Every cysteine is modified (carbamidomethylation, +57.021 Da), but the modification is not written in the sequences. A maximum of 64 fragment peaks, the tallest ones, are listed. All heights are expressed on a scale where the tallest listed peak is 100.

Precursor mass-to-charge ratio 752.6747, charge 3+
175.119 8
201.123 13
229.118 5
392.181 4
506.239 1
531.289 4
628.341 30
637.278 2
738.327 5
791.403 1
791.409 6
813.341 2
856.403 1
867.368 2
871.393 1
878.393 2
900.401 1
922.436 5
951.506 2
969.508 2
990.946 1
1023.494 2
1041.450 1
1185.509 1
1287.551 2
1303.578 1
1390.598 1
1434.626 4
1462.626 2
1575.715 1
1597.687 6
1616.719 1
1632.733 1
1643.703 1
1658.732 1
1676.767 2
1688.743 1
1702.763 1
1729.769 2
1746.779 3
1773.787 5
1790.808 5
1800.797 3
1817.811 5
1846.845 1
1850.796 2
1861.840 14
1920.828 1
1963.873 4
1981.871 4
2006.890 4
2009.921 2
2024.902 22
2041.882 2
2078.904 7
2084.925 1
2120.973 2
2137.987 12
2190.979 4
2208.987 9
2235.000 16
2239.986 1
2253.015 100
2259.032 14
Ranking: {"TIPGQQDKDMFQETMEAMR": "good"}
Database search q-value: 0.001
Protein match: Myosin-9 (MYH9, P35579)
Location: 309-327
Precursor neutral mass: 2255.002 Da
Peptide ends: one end was not made by the enzyme
Order not fixed by the main ion series: T1-I2, P3-Q12, E16-M18
Fragment annotation:
175.119 8 y1
201.123 13 n/a
229.118 5 n/a
392.181 4 n/a
506.239 1 y4
531.289 4 n/a
628.341 30 n/a
637.278 2 y5
738.327 5 y6
791.403 1 n/a
791.409 6 n/a
813.341 2 n/a
856.403 1 n/a
867.368 2 y7
871.393 1 n/a
878.393 2 n/a
900.401 1 n/a
922.436 5 n/a
951.506 2 n/a
969.508 2 n/a
990.946 1 n/a
1023.494 2 n/a
1041.450 1 b18^2
1185.509 1 n/a
1287.551 2 n/a
1303.578 1 n/a
1390.598 1 n/a
1434.626 4 n/a
1462.626 2 n/a
1575.715 1 n/a
1597.687 6 n/a
1616.719 1 n/a
1632.733 1 n/a
1643.703 1 n/a
1658.732 1 n/a
1676.767 2 n/a
1688.743 1 n/a
1702.763 1 n/a
1729.769 2 n/a
1746.779 3 n/a
1773.787 5 n/a
1790.808 5 n/a
1800.797 3 n/a
1817.811 5 n/a
1846.845 1 n/a
1850.796 2 n/a
1861.840 14 n/a
1920.828 1 n/a
1963.873 4 n/a
1981.871 4 n/a
2006.890 4 n/a
2009.921 2 n/a
2024.902 22 n/a
2041.882 2 y17
2078.904 7 n/a
2084.925 1 n/a
2120.973 2 n/a
2137.987 12 n/a
2190.979 4 n/a
2208.987 9 n/a
2235.000 16 n/a
2239.986 1 n/a
2253.015 100 n/a
2259.032 14 n/a

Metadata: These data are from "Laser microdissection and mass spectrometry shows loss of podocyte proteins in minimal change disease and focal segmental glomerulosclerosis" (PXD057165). Sample: Homo sapiens. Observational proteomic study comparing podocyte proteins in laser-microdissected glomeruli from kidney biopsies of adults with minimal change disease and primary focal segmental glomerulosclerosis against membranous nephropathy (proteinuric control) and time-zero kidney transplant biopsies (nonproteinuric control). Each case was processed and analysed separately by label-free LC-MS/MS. Experimental condition: material: kidney glomeruli (laser-microdissected, FFPE biopsy); clinical group: membranous nephropathy. Protease used: trypsin. Instrument used: Q Exactive.